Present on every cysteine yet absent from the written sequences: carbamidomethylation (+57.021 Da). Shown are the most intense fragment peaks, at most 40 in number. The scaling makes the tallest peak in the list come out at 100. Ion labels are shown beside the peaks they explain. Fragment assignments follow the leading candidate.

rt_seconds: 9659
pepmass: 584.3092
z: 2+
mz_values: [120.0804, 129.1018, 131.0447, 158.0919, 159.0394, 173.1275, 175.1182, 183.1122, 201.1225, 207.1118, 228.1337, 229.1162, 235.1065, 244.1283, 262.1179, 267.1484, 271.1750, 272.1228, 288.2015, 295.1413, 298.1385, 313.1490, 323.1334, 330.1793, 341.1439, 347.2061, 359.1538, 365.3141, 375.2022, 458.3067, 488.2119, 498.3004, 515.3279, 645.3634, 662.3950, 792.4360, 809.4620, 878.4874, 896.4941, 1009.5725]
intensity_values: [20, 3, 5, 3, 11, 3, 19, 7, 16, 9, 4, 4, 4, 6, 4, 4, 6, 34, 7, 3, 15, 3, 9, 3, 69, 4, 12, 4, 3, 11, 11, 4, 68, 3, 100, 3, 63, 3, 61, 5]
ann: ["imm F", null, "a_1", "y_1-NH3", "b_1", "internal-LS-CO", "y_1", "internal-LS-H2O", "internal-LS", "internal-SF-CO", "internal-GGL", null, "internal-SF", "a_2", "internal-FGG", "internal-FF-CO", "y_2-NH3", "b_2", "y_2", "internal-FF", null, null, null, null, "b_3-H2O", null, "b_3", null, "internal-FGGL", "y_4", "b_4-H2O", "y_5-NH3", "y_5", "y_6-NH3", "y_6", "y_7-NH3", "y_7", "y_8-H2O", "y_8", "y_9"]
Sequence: [Carbamyl]-DLSFFGGLLR, 0.99
Formula: C54H82N14O15
Theoretical neutral mass: 1166.6084 Da
Error: -3.9 ppm
Matched intensity: 93%
From protein: Prolyl 3-hydroxylase 1 (P3H1, Q32P28)
Order taken from the database: G7-L8

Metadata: Sample: Homo sapiens. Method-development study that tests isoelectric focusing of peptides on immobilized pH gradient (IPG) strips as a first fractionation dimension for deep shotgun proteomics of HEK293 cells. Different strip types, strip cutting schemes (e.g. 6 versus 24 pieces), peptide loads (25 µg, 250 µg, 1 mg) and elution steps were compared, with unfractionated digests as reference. Sample details: run type: fraction series; strain: HEK293; material: cells; dose: 1 mg peptide; fraction: 01. Digestion: trypsin. The fragments were produced by HCD.